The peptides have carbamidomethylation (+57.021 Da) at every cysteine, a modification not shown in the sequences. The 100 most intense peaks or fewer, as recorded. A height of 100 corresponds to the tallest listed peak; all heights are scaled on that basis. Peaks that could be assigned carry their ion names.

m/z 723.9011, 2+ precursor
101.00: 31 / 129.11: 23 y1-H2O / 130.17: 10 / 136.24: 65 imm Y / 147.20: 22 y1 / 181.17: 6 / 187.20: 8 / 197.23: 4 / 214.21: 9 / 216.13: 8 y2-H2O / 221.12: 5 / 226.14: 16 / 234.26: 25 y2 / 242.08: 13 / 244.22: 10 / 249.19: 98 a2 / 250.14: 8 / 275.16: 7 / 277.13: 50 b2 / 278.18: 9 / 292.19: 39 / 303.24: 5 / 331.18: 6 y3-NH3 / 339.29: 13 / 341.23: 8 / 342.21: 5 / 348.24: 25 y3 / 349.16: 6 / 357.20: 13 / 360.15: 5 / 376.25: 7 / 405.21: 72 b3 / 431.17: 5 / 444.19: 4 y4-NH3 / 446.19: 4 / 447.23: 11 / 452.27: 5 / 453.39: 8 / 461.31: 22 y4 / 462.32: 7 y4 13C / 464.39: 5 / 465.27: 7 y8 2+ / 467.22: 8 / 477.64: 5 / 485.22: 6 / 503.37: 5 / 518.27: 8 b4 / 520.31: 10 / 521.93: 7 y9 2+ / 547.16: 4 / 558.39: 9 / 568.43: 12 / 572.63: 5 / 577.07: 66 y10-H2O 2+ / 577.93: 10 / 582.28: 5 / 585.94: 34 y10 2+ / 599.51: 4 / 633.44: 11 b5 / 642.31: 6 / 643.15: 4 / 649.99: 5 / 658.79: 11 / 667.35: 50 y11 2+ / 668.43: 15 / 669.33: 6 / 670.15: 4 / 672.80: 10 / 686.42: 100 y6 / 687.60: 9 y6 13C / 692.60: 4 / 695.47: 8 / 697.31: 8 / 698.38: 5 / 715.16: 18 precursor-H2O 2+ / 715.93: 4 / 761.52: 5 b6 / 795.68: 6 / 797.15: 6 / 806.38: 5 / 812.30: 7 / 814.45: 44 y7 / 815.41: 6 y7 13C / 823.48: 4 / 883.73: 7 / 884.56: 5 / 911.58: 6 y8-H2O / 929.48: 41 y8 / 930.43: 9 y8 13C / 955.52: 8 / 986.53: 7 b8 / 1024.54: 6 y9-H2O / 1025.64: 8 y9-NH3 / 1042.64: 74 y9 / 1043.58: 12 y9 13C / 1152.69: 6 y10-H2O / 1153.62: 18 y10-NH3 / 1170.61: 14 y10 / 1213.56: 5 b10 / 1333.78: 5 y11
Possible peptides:
* IYQLDKPQLNSK (99%)
Molecular formula: C65H107N17O20 | Calculated mass: 1445.7878 Da | Matched intensity: 67% | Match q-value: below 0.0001

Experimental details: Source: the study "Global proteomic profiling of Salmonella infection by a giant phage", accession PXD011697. Source organism: Salmonella phage SPN3US. Recorded for this sample: material: cells; medium: M9CA medium with glucose. Proteins were subjected to digestion with trypsin. Spectra from Orbitrap Fusion Lumos. The fragment scans are low resolution (about ±0.5 m/z).